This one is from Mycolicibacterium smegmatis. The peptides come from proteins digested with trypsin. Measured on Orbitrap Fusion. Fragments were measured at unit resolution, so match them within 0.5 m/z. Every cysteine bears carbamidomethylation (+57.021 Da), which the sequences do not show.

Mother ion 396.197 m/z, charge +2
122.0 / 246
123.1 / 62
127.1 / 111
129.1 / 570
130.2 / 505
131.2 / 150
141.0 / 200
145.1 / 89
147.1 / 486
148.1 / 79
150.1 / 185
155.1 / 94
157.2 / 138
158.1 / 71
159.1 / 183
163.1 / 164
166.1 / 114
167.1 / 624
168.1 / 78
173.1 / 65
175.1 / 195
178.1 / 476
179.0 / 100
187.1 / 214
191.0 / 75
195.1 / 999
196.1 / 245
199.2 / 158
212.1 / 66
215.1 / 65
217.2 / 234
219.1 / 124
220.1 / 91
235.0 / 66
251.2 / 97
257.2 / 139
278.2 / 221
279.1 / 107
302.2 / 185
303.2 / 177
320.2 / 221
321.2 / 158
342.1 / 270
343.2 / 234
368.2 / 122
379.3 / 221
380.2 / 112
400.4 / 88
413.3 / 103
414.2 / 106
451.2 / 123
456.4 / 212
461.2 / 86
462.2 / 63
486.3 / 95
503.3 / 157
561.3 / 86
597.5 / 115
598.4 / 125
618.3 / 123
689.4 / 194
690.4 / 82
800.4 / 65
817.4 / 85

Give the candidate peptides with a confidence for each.
GHFATMK 99%

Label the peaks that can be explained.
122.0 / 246 ?
123.1 / 62 ?
127.1 / 111 ?
129.1 / 570 y1-H2O
130.2 / 505 ?
131.2 / 150 ?
141.0 / 200 ?
145.1 / 89 ?
147.1 / 486 y1
148.1 / 79 ?
150.1 / 185 ?
155.1 / 94 ?
157.2 / 138 ?
158.1 / 71 ?
159.1 / 183 ?
163.1 / 164 ?
166.1 / 114 ?
167.1 / 624 a2
168.1 / 78 ?
173.1 / 65 ?
175.1 / 195 ?
178.1 / 476 ?
179.0 / 100 ?
187.1 / 214 ?
191.0 / 75 ?
195.1 / 999 b2
196.1 / 245 ?
199.2 / 158 ?
212.1 / 66 ?
215.1 / 65 ?
217.2 / 234 ?
219.1 / 124 ?
220.1 / 91 ?
235.0 / 66 ?
251.2 / 97 ?
257.2 / 139 ?
278.2 / 221 y2
279.1 / 107 ?
302.2 / 185 ?
303.2 / 177 ?
320.2 / 221 ?
321.2 / 158 ?
342.1 / 270 b3
343.2 / 234 ?
368.2 / 122 ?
379.3 / 221 y3
380.2 / 112 ?
400.4 / 88 ?
413.3 / 103 b4
414.2 / 106 ?
451.2 / 123 ?
456.4 / 212 ?
461.2 / 86 ?
462.2 / 63 ?
486.3 / 95 ?
503.3 / 157 ?
561.3 / 86 ?
597.5 / 115 ?
598.4 / 125 ?
618.3 / 123 ?
689.4 / 194 ?
690.4 / 82 ?
800.4 / 65 ?
817.4 / 85 ?

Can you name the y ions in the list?
y1, y2 and y3.

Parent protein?
Short-chain dehydrogenase/reductase SDR (MSMEI_5838, I7GF94), residues 127 to 133.

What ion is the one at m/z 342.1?
The annotation at m/z 342.1 is b3, which stands for the first 3 residues (GHF), charge 1+.